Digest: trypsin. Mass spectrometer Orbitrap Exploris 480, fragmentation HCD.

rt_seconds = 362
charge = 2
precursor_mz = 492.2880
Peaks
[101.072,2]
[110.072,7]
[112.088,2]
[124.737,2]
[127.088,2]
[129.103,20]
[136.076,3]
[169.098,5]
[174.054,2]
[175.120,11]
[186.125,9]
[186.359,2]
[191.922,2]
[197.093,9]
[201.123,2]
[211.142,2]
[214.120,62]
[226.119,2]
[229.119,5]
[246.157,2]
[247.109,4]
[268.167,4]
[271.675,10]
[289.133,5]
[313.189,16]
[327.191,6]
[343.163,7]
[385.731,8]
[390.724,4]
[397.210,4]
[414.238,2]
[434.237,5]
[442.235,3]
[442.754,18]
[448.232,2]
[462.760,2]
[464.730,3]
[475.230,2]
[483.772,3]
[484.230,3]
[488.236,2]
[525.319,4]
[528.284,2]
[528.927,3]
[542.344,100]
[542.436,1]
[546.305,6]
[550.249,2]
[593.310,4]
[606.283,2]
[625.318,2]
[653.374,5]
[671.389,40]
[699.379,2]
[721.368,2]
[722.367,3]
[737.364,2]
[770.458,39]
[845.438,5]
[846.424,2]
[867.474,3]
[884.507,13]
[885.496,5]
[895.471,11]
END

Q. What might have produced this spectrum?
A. VNVEPAKAR (0.99)

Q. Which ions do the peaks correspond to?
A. 175.120 y1 +R, 246.157 y2 +A, 542.344 y5 +PAK, 271.675 y5²⁺, 671.389 y6 +E, 770.458 y7 +V, 385.731 y7²⁺, 884.507 y8 +N, 442.754 y8²⁺, 214.120 b2 +VN, 313.189 b3 +V, 442.235 b4 +E, 525.319 y5-NH3, 653.374 y6-H2O, 327.191 y6-H2O²⁺, 867.474 y8-NH3, 434.237 y8-NH3²⁺, 197.093 b2-NH3, 186.125 a2, 414.238 a4, 483.772 parent-NH3²⁺, 169.098 PA internal, 201.123 VE-CO internal, 229.119 VE internal, 343.163 NVE internal, 397.210 VEPA internal, 112.088 imm. R-NH3

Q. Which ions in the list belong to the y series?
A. y1, y2, y5, y6, y7 and y8.

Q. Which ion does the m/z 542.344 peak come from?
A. The identity of the m/z 542.344 peak is y5: the last 5 residues (PAKAR), charge 1+.

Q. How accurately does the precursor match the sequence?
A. Computed m/z 492.2853, giving +5.6 ppm error.